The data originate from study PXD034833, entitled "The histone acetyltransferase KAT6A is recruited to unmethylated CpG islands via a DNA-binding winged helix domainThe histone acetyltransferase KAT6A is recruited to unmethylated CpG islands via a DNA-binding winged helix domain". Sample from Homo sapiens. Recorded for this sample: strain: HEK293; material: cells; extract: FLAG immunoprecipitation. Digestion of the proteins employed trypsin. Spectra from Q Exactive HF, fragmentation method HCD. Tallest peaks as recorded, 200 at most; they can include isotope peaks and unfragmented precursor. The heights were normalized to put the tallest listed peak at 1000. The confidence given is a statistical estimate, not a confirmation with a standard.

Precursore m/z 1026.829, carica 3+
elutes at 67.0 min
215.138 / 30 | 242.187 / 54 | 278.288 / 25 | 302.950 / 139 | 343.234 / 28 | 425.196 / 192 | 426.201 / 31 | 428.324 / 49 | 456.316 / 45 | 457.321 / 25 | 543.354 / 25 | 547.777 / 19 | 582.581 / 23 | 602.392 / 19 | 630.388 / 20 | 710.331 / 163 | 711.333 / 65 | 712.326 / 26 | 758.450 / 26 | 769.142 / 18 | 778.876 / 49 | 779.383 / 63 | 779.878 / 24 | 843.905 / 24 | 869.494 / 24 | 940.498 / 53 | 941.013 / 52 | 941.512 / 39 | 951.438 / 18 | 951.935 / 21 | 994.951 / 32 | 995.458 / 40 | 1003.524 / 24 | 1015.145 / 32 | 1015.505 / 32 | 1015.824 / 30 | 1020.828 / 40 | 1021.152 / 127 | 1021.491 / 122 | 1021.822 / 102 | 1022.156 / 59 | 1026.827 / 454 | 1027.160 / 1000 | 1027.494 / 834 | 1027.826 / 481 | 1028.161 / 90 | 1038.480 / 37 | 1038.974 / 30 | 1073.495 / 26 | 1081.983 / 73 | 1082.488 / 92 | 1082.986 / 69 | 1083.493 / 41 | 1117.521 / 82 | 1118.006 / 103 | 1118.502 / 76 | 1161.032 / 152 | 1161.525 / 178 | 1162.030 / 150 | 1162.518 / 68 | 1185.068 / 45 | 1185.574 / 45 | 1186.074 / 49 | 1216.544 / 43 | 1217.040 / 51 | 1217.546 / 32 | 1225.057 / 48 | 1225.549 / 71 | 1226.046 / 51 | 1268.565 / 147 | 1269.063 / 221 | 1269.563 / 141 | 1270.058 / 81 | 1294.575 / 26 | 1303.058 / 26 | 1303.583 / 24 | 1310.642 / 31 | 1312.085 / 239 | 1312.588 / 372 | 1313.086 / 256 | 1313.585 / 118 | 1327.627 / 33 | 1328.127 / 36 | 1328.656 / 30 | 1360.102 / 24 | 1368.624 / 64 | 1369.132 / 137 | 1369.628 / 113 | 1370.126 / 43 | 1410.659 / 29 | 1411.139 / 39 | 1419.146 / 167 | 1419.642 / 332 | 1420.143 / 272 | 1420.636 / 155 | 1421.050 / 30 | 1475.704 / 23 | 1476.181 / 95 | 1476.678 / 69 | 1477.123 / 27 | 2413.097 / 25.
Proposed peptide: KITLSSQSASSSSEEGYLERIDGLDFCR
Conf.: very high, 99%
Modified residues: none
Theoretical neutral mass: 3077.4612 Da
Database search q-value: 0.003
Protein: Histone acetyltransferase KAT6A (KAT6A, Q92794)
Position in protein: 367-394
Precursor neutral mass: 3077.465 Da
Residues whose order the peaks leave open: S13-E15, G16-E19, R20-D22, G23-D25, F26-R28
Fragment annotation:
- int IT, 215.138
- b2, 242.187
- b3, 343.234
- y3, 425.196
- y3 isotope, 426.201
- a4, 428.324
- b4, 456.316
- b4 isotope, 457.321
- b5, 543.354
- y9^2+, 547.777
- a6, 602.392
- b6, 630.388
- y6, 710.331
- y6 isotope, 711.333
- b7, 758.450
- y13^2+, 778.876
- y13^2+ isotope, 779.383
- y13^2+ 2nd isotope, 779.878
- y16^2+, 951.438
- y16^2+ isotope, 951.935
- y17^2+, 994.951
- y17^2+ isotope, 995.458
- b10, 1003.524
- p-18^3+, 1020.828
- p-17^3+, 1021.152
- p-17^3+ isotope, 1021.491
- p-17^3+ 2nd isotope, 1021.822
- p-17^3+ 3rd isotope, 1022.156
- p^3+, 1026.827
- p^3+ isotope, 1027.160
- p^3+ 2nd isotope, 1027.494
- p^3+ 3rd isotope, 1027.826
- y18^2+, 1038.480
- y18^2+ isotope, 1038.974
- y19-17^2+, 1073.495
- y19^2+, 1081.983
- y19^2+ isotope, 1082.488
- y19^2+ 2nd isotope, 1082.986
- y19^2+ 3rd isotope, 1083.493
- y20^2+, 1117.521
- y21^2+, 1161.032
- y21^2+ isotope, 1161.525
- y21^2+ 2nd isotope, 1162.030
- b22^2+, 1185.068
- b22^2+ isotope, 1185.574
- b22^2+ 2nd isotope, 1186.074
- y22-17^2+, 1216.544
- y22-17^2+ isotope, 1217.040
- y22-17^2+ 2nd isotope, 1217.546
- y22^2+, 1225.057
- y22^2+ isotope, 1225.549
- y22^2+ 2nd isotope, 1226.046
- y23^2+, 1268.565
- y23^2+ isotope, 1269.063
- y23^2+ 2nd isotope, 1269.563
- y23^2+ 3rd isotope, 1270.058
- y24-18^2+, 1303.058
- y24-17^2+, 1303.583
- y24^2+, 1312.085
- y24^2+ isotope, 1312.588
- y24^2+ 2nd isotope, 1313.086
- y24^2+ 3rd isotope, 1313.585
- b25^2+, 1327.627
- b25^2+ isotope, 1328.127
- y25-17^2+, 1360.102
- y25^2+, 1368.624
- y25^2+ isotope, 1369.132
- y25^2+ 2nd isotope, 1369.628
- y25^2+ 3rd isotope, 1370.126
- y26-17^2+, 1410.659
- y26^2+, 1419.146
- y26^2+ isotope, 1419.642
- y26^2+ 2nd isotope, 1420.143
- y26^2+ 3rd isotope, 1420.636
- y27^2+, 1475.704